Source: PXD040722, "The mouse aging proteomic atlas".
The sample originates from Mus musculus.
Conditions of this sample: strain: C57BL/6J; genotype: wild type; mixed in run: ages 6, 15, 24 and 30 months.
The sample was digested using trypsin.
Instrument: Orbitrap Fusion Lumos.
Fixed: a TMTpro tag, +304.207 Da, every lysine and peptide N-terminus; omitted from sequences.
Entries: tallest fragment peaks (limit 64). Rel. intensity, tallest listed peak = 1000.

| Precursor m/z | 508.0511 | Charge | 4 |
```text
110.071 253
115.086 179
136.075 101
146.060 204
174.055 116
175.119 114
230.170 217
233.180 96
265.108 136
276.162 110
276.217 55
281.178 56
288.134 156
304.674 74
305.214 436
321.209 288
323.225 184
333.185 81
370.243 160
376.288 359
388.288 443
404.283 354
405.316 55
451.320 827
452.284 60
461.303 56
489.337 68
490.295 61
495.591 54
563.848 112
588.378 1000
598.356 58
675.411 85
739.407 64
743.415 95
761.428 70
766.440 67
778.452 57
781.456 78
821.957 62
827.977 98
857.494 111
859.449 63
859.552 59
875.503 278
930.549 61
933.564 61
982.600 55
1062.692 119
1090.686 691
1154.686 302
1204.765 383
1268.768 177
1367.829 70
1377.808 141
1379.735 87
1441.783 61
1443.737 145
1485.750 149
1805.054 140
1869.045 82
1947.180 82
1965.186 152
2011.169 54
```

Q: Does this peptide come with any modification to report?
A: Yes. What should be reported: oxidation on M2 and oxidation to kynurenine on W8.

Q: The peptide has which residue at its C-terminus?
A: K (lysine).

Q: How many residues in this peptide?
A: The peptide is 10 residues long.

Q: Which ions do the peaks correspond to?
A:
ion	m/z
y2	588.378
y1	451.320
b6-CH4SO	1090.686
whole tag	305.214
a1	376.288
b1	404.283
b6	1154.686
y4	875.503
imm(H)	110.071
b8-CH4SO	1377.808
y4-H2O	857.494
y3-NH3	761.428
y3	778.452

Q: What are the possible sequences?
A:
1. VM(ox)GGGKPW(kyn)HK (90%)

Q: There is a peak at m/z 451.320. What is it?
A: Peak at m/z 451.320, assigned y1: the last residue (K), charge 1+.